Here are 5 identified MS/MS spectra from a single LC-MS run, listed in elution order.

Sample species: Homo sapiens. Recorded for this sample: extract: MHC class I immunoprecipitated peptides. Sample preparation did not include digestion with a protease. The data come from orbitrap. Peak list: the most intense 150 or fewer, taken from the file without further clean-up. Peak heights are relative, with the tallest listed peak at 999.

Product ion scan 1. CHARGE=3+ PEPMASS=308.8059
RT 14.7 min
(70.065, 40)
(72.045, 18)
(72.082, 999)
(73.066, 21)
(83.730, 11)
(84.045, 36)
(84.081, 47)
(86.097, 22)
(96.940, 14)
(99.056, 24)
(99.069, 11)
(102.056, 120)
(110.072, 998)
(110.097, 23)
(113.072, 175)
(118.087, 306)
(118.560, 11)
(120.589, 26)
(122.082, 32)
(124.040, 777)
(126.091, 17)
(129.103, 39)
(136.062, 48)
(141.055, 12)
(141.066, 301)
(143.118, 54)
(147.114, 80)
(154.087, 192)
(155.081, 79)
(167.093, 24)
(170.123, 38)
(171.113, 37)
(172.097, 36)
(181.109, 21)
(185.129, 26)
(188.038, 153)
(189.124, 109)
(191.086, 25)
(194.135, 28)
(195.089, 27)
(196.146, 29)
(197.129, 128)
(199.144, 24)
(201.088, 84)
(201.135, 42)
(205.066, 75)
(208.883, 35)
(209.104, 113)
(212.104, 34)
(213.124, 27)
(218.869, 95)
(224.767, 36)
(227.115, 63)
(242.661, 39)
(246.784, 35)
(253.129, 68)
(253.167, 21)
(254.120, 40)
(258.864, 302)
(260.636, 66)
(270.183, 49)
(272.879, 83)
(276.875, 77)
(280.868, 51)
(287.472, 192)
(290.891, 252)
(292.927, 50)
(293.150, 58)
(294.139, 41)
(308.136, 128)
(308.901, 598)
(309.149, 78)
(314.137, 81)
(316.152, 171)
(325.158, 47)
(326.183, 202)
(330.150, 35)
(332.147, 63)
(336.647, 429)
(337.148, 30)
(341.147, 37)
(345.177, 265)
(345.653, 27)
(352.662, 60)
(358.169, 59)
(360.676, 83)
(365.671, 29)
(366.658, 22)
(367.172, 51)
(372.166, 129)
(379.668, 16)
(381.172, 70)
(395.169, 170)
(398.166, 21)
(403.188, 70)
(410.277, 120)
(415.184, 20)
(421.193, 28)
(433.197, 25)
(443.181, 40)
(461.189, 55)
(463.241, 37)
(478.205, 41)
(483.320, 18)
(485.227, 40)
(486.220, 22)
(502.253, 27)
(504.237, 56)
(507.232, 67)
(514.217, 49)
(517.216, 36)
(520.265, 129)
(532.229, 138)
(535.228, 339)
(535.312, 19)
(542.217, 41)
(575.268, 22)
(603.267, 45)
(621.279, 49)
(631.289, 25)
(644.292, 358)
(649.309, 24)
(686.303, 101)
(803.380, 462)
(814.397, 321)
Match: GM[Oxidation]AEGHHAV - almost certain, 99%
Error: +4.2 ppm
Source protein: KN motif and ankyrin repeat domain-containing protein 1 (KANK1, Q14678)
Location: 1045-1053
Neutral mass: 923.396 Da
Order not shown by the fragments: G1-M2
Explained peaks: 72.082 is V immonium, 84.045 is E-H2O immonium, 102.056 is E immonium, 110.072 is H immonium, 118.087 is y1, 141.066 is b2-CH4SO, 171.113 is y2-H2O, 189.124 is y2, 205.066 is b2, 212.104 is b3-CH4SO, 260.636 is y5 2+, 287.472 is parent-CH4SO 3+, 316.152 is y6-H2O 2+, 325.158 is y6 2+, 326.183 is y3, 332.147 is int(GHH), 341.147 is b4-CH4SO, 360.676 is y7 2+, 395.169 is int(AEGH), 398.166 is b5-CH4SO, 403.188 is int(GHHA), 461.189 is int(EGHH), 463.241 is y4, 520.265 is y5, 535.228 is b6-CH4SO, 649.309 is y6, 803.380 is y8-CH4SO

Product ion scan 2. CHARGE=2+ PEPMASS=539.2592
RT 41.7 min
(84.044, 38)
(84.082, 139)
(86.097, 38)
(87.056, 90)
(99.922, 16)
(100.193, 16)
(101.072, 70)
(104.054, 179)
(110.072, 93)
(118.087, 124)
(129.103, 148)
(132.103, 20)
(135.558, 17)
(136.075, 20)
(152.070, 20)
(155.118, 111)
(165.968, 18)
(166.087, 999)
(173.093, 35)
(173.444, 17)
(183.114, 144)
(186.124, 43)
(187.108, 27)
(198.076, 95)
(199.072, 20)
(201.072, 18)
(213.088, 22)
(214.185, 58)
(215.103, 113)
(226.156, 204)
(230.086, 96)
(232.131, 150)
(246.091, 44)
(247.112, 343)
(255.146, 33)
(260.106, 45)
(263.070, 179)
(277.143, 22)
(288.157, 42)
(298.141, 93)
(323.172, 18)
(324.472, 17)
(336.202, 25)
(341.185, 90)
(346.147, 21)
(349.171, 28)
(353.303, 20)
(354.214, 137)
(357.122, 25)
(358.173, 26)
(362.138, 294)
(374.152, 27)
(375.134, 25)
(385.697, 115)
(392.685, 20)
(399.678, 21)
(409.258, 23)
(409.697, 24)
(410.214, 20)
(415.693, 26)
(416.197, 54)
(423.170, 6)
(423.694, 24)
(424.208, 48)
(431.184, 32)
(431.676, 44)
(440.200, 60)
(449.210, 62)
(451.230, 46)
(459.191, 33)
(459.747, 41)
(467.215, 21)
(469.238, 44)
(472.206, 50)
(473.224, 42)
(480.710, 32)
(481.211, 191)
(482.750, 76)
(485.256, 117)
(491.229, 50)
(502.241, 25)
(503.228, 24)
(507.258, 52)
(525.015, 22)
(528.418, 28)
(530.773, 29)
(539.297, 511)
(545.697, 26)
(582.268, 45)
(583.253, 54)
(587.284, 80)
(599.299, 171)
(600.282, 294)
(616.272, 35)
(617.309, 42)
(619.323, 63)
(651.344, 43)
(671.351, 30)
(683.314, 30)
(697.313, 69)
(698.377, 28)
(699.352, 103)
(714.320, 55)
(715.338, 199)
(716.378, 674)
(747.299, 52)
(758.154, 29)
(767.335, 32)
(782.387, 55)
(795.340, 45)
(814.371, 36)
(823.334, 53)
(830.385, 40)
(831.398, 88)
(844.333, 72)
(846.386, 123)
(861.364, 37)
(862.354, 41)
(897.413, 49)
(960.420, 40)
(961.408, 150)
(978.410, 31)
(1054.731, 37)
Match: VM[Oxidation]DPKQMNV - almost certain, 99%
Error: +4.1 ppm
Source protein: Carboxypeptidase Q (CPQ, Q9Y646)
Location: 442-450
Neutral mass: 1076.504 Da
Order not shown by the fragments: V1-M2
Explained peaks: 84.044 is Q-NH3 immonium, 84.082 is K-NH3 immonium, 87.056 is N immonium, 101.072 is Q immonium, 104.054 is M immonium, 118.087 is y1, 183.114 is b2-CH4SO, 215.103 is y2-NH3, 232.131 is y2, 247.112 is b2, 298.141 is b3-CH4SO, 341.185 is int(DPK), 346.147 is y3-NH3, 349.171 is b6-H2O 2+, 354.214 is int(PKQ), 358.173 is b6 2+, 362.138 is b3, 374.152 is int(QMN), 416.197 is y7 2+, 423.694 is b7 2+, 459.191 is b4, 469.238 is int(DPKQ), 472.206 is b8-NH3 2+, 480.710 is b8 2+, 481.211 is y8-NH3 2+, 485.256 is int(PKQM), 491.229 is y4, 502.241 is int(KQMN), 507.258 is parent-CH4SO 2+, 587.284 is b5, 599.299 is int(PKQMN), 619.323 is y5, 651.344 is b6-CH4SO, 699.352 is y6-NH3, 715.338 is b6, 716.378 is y6, 782.387 is b7-CH4SO, 814.371 is y7-NH3, 831.398 is y7, 846.386 is b7, 960.420 is b8, 961.408 is y8-NH3

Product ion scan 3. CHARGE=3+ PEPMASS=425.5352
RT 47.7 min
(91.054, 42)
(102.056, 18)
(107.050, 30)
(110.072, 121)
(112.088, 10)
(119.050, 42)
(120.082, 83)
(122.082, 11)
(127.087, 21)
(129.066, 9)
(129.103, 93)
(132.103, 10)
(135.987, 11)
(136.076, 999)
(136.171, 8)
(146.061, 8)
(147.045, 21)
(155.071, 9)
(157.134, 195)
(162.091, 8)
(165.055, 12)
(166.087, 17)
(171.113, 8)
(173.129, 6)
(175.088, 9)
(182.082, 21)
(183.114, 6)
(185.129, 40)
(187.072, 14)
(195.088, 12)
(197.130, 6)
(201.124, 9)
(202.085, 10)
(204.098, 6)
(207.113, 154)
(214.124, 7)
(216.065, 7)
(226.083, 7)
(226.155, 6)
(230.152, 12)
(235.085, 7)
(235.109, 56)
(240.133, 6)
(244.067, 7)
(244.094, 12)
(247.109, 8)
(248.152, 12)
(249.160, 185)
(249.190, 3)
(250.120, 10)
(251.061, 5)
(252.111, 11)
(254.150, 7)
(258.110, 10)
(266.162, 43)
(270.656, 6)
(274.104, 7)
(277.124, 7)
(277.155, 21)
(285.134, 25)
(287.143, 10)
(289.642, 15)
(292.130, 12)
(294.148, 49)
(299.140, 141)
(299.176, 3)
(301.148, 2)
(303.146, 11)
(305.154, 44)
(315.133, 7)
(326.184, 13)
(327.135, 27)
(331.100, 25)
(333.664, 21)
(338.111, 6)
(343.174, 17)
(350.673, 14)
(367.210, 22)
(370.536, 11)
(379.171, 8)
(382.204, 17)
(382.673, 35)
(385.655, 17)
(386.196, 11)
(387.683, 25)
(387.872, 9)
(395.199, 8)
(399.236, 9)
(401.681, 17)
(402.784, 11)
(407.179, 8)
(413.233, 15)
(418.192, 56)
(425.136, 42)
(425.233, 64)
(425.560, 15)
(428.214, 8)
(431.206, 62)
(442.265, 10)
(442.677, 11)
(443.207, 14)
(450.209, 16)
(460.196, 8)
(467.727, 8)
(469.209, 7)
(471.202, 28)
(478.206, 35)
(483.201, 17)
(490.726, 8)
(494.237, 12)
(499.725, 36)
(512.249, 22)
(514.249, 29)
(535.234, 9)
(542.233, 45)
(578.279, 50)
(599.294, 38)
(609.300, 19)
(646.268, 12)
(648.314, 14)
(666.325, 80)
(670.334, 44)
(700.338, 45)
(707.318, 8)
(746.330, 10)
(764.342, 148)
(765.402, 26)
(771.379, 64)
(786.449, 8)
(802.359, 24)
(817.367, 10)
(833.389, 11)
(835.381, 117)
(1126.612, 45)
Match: LYYAGEFHKM[Oxidation] - almost certain, 99%
Error: +2.8 ppm
Source protein: 1-phosphatidylinositol 3-phosphate 5-kinase (PIKFYVE, Q9Y2I7)
Location: 1824-1833
Neutral mass: 1273.584 Da
Order not shown by the fragments: L1-Y2, K9-M10
Explained peaks: 102.056 is E immonium, 110.072 is H immonium, 120.082 is F immonium, 129.066 is int(AG), 136.076 is Y immonium, 187.072 is int(GE), 207.113 is int(YA-CO), 230.152 is y2-CH4SO, 235.109 is int(YA), 249.160 is a2, 258.110 is int(AGE), 266.162 is int(HK), 277.124 is y2-NH3, 277.155 is b2, 285.134 is int(FH), 289.642 is y4 2+, 292.130 is int(YAG), 294.148 is y2, 299.140 is int(YY-CO), 327.135 is int(YY), 350.673 is y6-CH4SO 2+, 367.210 is y3-CH4SO, 382.673 is y6 2+, 386.196 is y7-CH4SO 2+, 413.233 is int(FHK), 418.192 is y7 2+, 431.206 is y3, 467.727 is y8-CH4SO 2+, 471.202 is int(GEFH), 490.726 is y8-H2O 2+, 499.725 is y8 2+, 578.279 is y4, 707.318 is y5, 746.330 is y6-H2O, 764.342 is y6, 771.379 is y7-CH4SO, 817.367 is y7-H2O, 835.381 is y7

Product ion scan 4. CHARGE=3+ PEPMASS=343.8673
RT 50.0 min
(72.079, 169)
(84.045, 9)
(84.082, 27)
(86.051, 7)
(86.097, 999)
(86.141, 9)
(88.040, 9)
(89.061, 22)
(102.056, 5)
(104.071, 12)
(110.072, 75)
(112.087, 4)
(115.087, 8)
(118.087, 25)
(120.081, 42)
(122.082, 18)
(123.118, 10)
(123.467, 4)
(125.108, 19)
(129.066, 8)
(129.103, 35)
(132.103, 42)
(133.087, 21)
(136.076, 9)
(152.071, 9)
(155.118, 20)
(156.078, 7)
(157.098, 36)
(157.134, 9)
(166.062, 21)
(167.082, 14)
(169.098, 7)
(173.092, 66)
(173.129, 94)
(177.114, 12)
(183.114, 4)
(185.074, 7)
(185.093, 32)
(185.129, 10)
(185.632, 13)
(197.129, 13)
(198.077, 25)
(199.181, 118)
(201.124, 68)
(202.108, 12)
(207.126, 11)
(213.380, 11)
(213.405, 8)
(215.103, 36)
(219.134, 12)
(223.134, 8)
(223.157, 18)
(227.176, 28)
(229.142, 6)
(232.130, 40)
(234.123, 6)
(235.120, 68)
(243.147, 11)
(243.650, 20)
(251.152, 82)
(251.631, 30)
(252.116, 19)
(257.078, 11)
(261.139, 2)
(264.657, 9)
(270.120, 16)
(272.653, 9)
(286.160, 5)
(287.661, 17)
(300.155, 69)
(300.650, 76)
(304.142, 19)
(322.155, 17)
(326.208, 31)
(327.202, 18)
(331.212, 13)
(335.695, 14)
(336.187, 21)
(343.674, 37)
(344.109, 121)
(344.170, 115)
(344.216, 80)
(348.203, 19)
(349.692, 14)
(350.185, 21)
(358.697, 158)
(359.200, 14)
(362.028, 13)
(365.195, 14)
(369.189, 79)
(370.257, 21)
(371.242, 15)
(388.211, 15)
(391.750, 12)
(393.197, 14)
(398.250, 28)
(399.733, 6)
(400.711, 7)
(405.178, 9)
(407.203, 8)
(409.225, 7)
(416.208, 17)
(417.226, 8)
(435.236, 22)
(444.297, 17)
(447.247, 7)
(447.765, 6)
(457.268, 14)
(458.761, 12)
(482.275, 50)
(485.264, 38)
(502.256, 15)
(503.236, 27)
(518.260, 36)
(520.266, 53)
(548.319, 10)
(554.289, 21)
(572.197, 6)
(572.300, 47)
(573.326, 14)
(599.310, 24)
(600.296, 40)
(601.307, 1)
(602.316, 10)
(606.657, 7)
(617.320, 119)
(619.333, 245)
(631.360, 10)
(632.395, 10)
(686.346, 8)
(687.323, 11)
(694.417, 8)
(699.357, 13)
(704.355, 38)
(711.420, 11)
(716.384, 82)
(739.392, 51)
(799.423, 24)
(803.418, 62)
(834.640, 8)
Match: LLSPHLHNV - almost certain, 99%
Error: +3.3 ppm
Source protein: Out at first protein homolog (OAF, Q86UD1)
Location: 153-161
Neutral mass: 1028.580 Da
Order not shown by the fragments: none
Explained peaks: 72.079 is V immonium, 86.097 is L/I immonium, 110.072 is H immonium, 118.087 is y1, 157.098 is int(SP-CO), 167.082 is int(SP-H2O), 173.129 is int(LS-CO), 183.114 is int(LS-H2O), 185.093 is int(SP), 199.181 is a2, 201.124 is int(LS), 207.126 is int(PH-CO), 215.103 is y2-NH3, 223.157 is int(HL-CO), 227.176 is b2, 232.130 is y2, 235.120 is int(PH), 251.152 is int(HL), 348.203 is int(PHL), 350.185 is y6-NH3 2+, 358.697 is y6 2+, 359.200 is y6 2+ isotope, 365.195 is int(LHN), 369.189 is y3, 388.211 is int(HLH), 399.733 is b7 2+, 435.236 is int(LSPH), 482.275 is y4, 485.264 is int(PHLH), 502.256 is int(HLHN), 548.319 is b5, 599.310 is int(PHLHN), 619.333 is y5, 699.357 is y6-NH3, 716.384 is y6, 803.418 is y7

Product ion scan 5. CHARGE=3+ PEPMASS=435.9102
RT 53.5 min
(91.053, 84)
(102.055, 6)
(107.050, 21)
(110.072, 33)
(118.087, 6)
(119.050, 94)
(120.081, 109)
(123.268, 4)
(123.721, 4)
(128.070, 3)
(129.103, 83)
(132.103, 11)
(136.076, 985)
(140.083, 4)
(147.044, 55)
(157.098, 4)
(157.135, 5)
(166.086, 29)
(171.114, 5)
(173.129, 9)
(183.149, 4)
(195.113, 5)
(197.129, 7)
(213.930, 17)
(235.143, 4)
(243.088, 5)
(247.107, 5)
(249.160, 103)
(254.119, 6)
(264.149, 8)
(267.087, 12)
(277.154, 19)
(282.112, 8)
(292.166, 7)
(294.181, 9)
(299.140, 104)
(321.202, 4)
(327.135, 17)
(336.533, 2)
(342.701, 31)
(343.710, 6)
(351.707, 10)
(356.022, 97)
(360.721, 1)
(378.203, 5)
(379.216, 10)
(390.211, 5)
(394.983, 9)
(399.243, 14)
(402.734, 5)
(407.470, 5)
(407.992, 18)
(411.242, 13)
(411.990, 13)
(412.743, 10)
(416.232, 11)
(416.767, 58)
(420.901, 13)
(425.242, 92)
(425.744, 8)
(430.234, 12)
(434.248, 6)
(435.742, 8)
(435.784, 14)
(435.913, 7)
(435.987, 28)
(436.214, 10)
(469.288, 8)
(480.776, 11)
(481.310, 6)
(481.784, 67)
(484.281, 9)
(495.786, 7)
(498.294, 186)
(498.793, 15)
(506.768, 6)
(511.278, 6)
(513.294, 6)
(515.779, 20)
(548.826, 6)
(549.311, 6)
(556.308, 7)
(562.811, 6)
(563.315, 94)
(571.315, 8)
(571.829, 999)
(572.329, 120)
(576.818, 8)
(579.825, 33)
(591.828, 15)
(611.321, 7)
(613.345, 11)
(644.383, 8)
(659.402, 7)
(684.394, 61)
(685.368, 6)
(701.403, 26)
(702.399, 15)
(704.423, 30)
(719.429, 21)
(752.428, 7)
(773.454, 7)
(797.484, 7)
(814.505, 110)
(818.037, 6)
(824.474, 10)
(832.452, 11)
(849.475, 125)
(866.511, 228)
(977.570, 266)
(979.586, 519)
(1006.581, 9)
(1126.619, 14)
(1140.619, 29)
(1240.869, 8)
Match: YYLPRRYKF - almost certain, 99%
Error: +4.4 ppm
Source protein: Anoctamin-4 (ANO4, Q32M45)
Location: 190-198
Neutral mass: 1304.709 Da
Order not shown by the fragments: L3-R5
Explained peaks: 120.081 is F immonium, 136.076 is Y immonium, 166.086 is y1, 277.154 is y2-NH3, 292.166 is int(YK), 294.181 is y2, 299.140 is a2, 327.135 is b2, 416.232 is b6-H2O 2+, 425.242 is b6 2+, 425.744 is b6 2+ isotope, 430.234 is parent-NH3 3+, 481.784 is y7-NH3 2+, 506.768 is b7 2+, 563.315 is y8-NH3 2+, 571.829 is y8 2+, 572.329 is y8 2+ isotope, 613.345 is y4, 752.428 is y5-NH3, 832.452 is b6-NH3, 849.475 is b6, 979.586 is y7